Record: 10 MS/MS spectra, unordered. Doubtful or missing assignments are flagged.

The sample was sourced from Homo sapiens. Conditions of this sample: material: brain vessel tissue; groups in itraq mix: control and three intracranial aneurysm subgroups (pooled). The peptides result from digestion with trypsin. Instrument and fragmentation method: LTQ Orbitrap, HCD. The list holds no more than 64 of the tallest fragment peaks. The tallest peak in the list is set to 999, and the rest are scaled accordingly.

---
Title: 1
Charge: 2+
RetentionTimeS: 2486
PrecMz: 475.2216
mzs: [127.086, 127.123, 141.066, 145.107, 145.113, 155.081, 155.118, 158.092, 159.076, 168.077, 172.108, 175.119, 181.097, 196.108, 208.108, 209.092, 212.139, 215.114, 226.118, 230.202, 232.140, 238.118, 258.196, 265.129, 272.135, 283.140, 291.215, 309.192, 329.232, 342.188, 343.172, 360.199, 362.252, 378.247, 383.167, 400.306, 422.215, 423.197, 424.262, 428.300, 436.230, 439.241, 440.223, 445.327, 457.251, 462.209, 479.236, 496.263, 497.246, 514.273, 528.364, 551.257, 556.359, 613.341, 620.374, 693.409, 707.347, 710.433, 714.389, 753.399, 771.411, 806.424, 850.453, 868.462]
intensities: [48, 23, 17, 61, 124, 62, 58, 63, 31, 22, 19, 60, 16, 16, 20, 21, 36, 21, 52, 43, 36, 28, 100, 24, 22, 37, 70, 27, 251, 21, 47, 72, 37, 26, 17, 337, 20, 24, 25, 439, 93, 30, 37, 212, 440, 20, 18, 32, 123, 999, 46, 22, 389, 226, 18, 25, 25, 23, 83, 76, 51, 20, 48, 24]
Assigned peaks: no ion series assigned
Possible sequences: unassigned

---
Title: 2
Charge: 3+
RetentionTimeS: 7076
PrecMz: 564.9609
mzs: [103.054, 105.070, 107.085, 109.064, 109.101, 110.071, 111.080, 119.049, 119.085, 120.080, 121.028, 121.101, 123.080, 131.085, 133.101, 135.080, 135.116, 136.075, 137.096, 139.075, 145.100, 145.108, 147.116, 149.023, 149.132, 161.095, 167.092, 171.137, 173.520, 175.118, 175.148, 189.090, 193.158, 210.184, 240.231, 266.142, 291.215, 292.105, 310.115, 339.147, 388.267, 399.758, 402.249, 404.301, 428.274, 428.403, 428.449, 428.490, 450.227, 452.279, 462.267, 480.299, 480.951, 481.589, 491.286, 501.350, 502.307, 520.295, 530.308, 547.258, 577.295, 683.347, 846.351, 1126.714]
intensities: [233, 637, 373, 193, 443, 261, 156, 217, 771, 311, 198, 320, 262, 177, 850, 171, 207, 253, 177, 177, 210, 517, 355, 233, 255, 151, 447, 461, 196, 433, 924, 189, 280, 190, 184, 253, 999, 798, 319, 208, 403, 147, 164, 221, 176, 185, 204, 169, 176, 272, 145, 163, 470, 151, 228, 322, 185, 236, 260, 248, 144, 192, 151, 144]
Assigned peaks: no ion series assigned
Possible sequences: not identified

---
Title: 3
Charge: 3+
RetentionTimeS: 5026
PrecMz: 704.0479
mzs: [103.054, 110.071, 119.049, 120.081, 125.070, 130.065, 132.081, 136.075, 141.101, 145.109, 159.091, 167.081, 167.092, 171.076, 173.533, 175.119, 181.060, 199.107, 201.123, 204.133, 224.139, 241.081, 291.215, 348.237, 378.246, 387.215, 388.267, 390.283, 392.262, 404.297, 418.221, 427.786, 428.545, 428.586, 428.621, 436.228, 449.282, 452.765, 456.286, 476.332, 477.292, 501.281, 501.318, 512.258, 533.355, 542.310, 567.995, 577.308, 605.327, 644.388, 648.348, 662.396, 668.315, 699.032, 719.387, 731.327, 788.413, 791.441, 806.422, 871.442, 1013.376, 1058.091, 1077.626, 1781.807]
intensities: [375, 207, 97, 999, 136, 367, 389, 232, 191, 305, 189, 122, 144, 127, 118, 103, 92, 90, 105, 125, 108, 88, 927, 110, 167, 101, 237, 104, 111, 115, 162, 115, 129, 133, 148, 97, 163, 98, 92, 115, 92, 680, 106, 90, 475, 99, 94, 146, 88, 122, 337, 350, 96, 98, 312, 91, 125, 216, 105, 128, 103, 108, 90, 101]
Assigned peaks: no ion series assigned
Possible sequences: no peptide assigned

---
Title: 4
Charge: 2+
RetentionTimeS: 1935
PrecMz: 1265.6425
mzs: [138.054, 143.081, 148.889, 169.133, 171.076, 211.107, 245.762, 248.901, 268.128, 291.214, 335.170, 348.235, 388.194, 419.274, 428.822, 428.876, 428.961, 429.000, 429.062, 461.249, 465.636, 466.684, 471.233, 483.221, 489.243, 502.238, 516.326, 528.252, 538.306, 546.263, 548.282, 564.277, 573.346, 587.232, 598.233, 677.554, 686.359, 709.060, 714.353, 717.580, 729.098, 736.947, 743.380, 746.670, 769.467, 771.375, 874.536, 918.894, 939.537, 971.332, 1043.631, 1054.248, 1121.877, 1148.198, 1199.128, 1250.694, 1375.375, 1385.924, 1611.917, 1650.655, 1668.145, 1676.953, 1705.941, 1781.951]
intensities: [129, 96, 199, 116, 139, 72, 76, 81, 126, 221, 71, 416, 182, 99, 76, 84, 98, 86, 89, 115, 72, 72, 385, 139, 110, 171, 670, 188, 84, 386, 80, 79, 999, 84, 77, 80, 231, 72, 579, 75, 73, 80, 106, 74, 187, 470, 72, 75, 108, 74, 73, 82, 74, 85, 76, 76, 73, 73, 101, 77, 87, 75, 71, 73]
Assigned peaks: no ion series assigned
Possible sequences: no peptide assigned

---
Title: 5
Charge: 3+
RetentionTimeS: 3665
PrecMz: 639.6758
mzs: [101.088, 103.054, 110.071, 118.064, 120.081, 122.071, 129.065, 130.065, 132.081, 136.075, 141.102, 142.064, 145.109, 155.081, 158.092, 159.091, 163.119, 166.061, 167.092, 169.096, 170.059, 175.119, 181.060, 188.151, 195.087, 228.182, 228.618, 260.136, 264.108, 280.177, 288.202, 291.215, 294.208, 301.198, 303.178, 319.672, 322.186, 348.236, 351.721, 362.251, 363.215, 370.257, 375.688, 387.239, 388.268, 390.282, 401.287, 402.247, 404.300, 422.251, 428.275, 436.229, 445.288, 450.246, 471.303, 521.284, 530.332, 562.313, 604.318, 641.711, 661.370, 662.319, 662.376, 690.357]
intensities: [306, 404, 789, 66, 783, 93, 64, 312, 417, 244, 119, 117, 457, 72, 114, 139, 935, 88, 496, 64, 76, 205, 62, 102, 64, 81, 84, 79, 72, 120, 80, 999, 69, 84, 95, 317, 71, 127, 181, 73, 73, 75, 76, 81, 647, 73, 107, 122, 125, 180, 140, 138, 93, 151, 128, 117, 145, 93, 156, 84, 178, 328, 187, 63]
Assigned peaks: no ion series assigned
Possible sequences: no peptide assigned

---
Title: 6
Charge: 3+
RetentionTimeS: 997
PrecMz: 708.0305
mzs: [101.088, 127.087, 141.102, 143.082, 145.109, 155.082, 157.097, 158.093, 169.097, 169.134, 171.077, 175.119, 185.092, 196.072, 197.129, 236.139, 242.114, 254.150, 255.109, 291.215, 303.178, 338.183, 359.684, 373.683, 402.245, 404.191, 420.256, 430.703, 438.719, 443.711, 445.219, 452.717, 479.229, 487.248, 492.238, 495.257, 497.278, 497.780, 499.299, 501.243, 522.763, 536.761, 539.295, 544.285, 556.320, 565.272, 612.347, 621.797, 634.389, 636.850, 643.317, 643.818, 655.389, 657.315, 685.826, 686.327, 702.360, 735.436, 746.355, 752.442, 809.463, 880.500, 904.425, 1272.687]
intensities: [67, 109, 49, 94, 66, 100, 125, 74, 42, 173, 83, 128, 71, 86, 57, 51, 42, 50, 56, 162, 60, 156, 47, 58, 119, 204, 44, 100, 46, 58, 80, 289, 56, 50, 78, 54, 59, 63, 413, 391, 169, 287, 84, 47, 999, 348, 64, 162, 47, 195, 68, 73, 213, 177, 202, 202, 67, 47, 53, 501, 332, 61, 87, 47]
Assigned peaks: [(565.27, "y11++"), (536.76, "y10++"), (655.39, "b5+"), (175.12, "y1+"), (158.09, "y1-NH3+"), (702.36, "parent-NH3+++"), (145.11, "whole tag"), (497.78, "b9++ 13C"), (497.28, "b9++")]
Possible sequences:
1. [iTRAQ4plex]-VRPASSGPPGC[Carbamidomethyl]PGDARPSGR [0.25]
2. [iTRAQ4plex]-EAGPVPSC[Carbamidomethyl]SQVGGVSFQK[iTRAQ4plex] [0.20]
More than one sequence is compatible with the scan.

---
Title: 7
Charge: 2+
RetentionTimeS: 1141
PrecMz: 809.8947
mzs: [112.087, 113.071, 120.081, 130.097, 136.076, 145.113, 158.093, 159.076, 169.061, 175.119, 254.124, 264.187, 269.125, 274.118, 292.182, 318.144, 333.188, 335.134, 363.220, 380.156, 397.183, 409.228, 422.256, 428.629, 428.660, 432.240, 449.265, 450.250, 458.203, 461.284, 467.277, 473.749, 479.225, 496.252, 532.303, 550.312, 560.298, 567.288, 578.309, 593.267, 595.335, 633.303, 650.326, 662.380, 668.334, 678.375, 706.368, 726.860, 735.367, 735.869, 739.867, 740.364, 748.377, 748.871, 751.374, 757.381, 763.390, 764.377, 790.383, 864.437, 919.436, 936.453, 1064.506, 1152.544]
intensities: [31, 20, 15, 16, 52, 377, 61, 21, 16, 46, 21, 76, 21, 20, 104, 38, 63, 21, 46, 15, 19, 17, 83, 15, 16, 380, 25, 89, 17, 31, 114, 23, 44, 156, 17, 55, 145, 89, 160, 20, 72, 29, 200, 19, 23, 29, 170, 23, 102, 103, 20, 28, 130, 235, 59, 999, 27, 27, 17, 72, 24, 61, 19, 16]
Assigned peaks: no ion series assigned
Possible sequences: none found

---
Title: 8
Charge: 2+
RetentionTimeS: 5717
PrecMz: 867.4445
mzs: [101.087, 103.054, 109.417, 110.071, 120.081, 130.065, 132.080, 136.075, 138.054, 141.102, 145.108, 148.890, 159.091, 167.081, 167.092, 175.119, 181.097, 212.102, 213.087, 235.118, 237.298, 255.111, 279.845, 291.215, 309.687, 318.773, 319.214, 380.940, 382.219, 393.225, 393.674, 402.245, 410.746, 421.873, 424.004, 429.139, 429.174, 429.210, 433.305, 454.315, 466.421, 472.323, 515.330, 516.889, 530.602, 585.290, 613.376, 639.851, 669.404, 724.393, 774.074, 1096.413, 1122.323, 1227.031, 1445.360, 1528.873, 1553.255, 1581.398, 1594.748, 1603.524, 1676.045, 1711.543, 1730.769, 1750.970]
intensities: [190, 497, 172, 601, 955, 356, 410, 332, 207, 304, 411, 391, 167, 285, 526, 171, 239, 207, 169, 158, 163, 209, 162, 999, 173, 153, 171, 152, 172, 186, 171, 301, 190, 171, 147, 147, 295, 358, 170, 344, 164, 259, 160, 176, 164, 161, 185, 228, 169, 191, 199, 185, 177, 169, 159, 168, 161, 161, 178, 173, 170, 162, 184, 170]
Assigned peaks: no ion series assigned
Possible sequences: unknown

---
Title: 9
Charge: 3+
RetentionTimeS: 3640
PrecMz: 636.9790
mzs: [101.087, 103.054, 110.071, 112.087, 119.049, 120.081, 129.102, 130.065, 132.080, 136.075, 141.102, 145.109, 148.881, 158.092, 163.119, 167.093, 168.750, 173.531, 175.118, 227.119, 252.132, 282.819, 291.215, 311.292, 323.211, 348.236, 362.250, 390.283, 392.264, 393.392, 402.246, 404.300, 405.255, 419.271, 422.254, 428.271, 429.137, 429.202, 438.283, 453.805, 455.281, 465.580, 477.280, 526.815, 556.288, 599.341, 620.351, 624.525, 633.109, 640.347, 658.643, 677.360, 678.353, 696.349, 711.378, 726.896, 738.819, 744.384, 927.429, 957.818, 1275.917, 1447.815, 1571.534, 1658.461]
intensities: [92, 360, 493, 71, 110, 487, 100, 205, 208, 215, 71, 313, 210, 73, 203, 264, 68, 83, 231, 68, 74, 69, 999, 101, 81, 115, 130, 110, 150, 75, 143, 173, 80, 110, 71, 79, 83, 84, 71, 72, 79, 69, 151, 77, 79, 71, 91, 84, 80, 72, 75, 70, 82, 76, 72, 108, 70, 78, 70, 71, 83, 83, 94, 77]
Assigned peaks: no ion series assigned
Possible sequences: no reliable match

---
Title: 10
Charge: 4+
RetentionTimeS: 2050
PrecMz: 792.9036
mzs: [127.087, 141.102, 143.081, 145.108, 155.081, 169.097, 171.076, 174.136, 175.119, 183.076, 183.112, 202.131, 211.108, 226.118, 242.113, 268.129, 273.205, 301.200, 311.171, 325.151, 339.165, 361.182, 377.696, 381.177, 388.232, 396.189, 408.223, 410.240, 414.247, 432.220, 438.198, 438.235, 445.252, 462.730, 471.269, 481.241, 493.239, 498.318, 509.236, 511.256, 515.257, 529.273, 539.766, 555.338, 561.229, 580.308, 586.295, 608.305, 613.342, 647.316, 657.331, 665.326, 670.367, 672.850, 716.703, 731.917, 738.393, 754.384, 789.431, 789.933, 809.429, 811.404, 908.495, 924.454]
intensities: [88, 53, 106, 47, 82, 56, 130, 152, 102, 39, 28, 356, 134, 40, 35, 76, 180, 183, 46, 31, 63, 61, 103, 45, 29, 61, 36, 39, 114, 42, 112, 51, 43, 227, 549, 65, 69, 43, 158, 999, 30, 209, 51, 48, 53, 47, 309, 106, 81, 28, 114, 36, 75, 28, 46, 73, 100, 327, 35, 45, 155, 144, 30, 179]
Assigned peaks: no ion series assigned
Possible sequences: not identified